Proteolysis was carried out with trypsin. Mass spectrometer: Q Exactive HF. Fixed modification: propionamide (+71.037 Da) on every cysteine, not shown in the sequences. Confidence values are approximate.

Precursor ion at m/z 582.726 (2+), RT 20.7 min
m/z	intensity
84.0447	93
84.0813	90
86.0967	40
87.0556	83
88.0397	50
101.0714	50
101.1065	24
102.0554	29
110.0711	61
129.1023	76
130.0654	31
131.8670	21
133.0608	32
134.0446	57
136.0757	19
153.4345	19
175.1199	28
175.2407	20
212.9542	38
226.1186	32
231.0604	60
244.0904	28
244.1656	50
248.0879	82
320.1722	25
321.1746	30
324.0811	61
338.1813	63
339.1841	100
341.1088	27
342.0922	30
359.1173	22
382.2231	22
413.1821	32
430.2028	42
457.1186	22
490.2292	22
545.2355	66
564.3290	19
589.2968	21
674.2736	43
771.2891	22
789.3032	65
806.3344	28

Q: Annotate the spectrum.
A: 84.0447 = immonium E-H2O, 84.0813 = immonium K-NH3, 87.0556 = immonium N, 88.0397 = immonium D, 101.0714 = immonium Q, 101.1065 = a1, 102.0554 = immonium E, 134.0446 = y1, 226.1186 = b2-H2O, 231.0604 = y2-NH3, 248.0879 = y2, 359.1173 = y3-NH3, 413.1821 = b3-NH3, 430.2028 = b3, 545.2355 = b4, 674.2736 = b5, 771.2891 = b6-H2O, 789.3032 = b6

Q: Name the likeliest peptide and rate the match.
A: {"KDWDEDQND": "very high"}

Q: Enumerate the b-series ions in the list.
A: b3, b4, b5 and b6.

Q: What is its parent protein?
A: T-complex protein 1 subunit theta (CCT8, Q3ZCI9), residues 540 to 548 (other genes whose proteins hold it: 2).

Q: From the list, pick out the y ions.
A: y1 and y2.